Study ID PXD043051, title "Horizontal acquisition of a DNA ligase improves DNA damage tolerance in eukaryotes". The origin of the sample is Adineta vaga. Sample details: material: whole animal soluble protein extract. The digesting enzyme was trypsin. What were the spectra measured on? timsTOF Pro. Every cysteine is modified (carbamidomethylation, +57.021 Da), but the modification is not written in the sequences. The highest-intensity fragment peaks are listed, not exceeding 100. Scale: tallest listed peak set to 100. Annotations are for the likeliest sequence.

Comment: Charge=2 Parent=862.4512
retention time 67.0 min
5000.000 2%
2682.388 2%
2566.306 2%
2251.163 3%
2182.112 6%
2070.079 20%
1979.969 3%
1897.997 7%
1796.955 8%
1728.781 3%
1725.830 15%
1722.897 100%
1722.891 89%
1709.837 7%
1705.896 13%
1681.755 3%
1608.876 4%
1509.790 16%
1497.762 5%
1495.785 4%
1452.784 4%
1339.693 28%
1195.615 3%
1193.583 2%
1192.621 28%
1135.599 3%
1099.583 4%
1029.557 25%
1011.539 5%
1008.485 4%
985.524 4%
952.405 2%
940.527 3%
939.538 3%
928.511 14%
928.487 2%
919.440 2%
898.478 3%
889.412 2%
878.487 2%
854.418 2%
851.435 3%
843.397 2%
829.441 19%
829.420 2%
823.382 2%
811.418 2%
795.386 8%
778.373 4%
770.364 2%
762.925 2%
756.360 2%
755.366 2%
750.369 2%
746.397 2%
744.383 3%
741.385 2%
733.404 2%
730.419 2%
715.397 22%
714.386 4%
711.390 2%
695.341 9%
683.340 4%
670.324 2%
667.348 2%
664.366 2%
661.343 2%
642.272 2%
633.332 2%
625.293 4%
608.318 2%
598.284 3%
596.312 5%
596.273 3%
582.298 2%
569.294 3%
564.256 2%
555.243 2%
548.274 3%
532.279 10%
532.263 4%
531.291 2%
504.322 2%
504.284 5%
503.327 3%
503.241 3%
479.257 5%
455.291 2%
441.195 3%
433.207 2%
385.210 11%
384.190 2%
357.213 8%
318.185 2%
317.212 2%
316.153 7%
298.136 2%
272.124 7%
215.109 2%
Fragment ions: {"y(4)": 503.33, "y(7) +DPN": 829.44, "y(8) +V": 928.51, "y(9) +T": 1029.56, "y(10) +Y": 1192.62, "y(11) +F": 1339.69, "y(12) +L": 1452.78, "y(13) +G": 1509.79, "y(14) +V": 1608.88, "b(3) +DVG": 272.12, "b(4) +L": 385.21, "b(5) +F": 532.28, "b(6) +Y": 695.34, "y(9)-H2O": 1011.54, "y(11)-H2O²⁺": 661.34, "y(13)-H2O²⁺": 746.40, "b(7)-H2O": 778.37, "a(4)": 357.21, "a(5)": 504.28, "a(6)": 667.35, "TVD internal": 316.15}
ID: DVGLFYTVDPNDLKK
ID confidence: 0.99
Elemental formula: C79H122N18O25
Measured neutral mass: 1722.888 Da
Stretches of unproven order: D9-N11, D12-K15